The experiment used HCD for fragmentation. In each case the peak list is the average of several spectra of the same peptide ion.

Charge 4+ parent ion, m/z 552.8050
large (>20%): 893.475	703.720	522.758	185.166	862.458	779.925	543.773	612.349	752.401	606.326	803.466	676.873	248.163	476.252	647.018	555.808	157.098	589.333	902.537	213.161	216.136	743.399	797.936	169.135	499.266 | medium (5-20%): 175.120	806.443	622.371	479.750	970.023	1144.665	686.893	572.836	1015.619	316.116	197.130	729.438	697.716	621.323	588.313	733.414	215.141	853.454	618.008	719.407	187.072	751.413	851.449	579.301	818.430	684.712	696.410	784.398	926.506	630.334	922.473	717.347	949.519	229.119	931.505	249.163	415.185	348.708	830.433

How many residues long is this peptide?
Number of residues: 20.

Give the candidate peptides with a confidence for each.
VGLSKEEIELLGREGHNVTK, 0.99

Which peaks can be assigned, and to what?
  248.163 y2+
  784.398 y7+
  499.266 y9++
  555.808 y10++
  612.349 y11++
  676.873 y12++
  733.414 y13++
  797.936 y14++
  862.458 y15++
  926.506 y16++
  618.008 y16+++
  970.023 y17++
  647.018 y17+++
  684.712 y18+++
  703.720 y19+++
  157.098 b2+
  743.399 b7+
  931.505 b17++
  853.454 y15-H2O++
  249.163 y2+ M+1